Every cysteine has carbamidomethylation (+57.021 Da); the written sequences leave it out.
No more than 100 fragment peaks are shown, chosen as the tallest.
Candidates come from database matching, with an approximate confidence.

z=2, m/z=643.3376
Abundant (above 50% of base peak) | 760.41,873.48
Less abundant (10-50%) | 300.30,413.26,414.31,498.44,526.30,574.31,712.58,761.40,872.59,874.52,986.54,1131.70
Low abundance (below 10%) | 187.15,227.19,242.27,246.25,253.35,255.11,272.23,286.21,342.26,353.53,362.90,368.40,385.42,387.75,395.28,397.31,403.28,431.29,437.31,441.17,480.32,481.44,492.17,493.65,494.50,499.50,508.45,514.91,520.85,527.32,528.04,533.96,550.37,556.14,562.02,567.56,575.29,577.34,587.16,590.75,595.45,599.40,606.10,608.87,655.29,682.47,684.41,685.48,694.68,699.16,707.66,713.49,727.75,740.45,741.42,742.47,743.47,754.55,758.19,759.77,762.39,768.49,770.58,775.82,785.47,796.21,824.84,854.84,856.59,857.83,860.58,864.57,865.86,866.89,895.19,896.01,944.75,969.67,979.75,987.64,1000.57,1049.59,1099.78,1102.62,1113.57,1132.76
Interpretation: DALLLWCQMK[+8.0142] [0.99]
Calculated mass: 1284.6450 Da
Precursor mass error: +12.2 ppm
Intensity explained: 76%
Backbone bonds with an ion: 8 of 9
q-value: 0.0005
Neutral mass: 1284.661 Da
Order not shown by the fragments: D1-A2
Peak identities:
y5	760.41
y6	873.48
y4	574.31
b5	526.30
y5+i	761.40
b4	413.26
b3	300.30
y7	986.54
y6+i	874.52
b6	712.58
b9	1131.70
b7	872.59
y3	414.31
a5	498.44
y8(2+)	550.37
y7+i	987.64
b5+i	527.32
b9+i	1132.76
y4+i	575.29
b2	187.15
y5-NH3	743.47
a4	385.42
b4-H2O	395.28
y2	286.21
b5-H2O	508.45
b6+i	713.49
y6(2+)	437.31

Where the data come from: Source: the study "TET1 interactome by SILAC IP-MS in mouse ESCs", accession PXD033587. Sample: Mus musculus. Conditions of this sample: material: embryonic stem cells; silac mix: empty vector IP (light) vs Tet1 FLAG IP (heavy). Cleaved with trypsin. Fragmentation was carried out by CID, with LTQ Orbitrap Velos as the instrument. Fragment m/z values are accurate only to about 0.5.